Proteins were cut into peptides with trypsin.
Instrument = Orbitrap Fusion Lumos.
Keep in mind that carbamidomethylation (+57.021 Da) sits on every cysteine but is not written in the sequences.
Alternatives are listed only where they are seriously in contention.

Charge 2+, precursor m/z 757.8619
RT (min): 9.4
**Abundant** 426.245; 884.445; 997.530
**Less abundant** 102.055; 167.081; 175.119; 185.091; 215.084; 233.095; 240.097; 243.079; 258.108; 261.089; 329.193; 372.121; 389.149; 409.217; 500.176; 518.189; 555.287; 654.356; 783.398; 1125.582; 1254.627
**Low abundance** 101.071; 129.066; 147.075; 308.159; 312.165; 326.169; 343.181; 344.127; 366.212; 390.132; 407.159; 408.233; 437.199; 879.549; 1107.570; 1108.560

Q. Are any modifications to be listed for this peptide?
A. No modifications to list.

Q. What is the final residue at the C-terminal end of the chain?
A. That is arginine (R).

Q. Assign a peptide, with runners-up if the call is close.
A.
  EMEQITEVEPPGR (0.99)

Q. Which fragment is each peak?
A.
- immonium Q, 101.071
- a1+, 102.055
- y1+, 175.119
- a2+, 233.095
- EQ-H2O internal, 240.097
- b2-H2O+, 243.079
- EQ internal, 258.108
- b2+, 261.089
- VEP-H2O internal, 308.159
- y3-NH3+, 312.165
- VEP internal, 326.169
- y3+, 329.193
- b3-H2O+, 372.121
- MEQ internal, 389.149
- b3+, 390.132
- y4-H2O+, 408.233
- y4-NH3+, 409.217
- y4+, 426.245
- b4-H2O+, 500.176
- b4+, 518.189
- y5+, 555.287
- y6+, 654.356
- y7+, 783.398
- y8+, 884.445
- y9+, 997.530
- y10-H2O+, 1107.570
- y10-NH3+, 1108.560
- y10+, 1125.582
- y11+, 1254.627

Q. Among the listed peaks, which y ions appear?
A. y1, y3, y4, y5, y6, y7, y8, y9, y10 and y11.